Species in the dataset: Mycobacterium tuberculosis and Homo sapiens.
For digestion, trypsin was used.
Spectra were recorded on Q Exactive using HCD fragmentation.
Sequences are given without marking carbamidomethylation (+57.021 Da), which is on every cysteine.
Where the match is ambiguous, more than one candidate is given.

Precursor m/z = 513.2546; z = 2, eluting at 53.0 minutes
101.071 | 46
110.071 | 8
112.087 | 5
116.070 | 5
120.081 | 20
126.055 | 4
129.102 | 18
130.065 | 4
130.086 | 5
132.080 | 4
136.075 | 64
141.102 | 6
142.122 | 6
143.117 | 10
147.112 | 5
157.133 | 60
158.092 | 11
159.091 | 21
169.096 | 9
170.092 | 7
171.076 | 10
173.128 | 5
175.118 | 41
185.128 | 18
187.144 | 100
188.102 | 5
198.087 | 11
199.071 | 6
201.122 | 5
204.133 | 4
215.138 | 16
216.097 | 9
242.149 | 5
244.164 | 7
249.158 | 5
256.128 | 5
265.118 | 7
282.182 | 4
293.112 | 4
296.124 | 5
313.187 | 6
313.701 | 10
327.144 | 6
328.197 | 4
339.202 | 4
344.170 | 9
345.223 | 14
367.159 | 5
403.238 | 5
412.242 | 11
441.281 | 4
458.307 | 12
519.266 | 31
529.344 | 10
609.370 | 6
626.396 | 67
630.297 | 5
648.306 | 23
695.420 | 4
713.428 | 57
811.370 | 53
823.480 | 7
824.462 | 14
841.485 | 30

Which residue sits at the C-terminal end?
Arginine, i.e. R.

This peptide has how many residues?
A total of 8 residues.

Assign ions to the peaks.
112.09  imm R-NH3
136.08  imm Y
158.09  y1-NH3
159.09  imm W
175.12  y1
187.14  a2
215.14  b2
344.17  y2-NH3
519.27  y4
630.30  y5-H2O
648.31  y5
811.37  y6

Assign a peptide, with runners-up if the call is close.
1) TLYEGTWR, probability 0.98

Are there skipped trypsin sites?
None present.

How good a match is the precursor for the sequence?
Referenced to the computed m/z of 513.2562, the error is -3.1 ppm.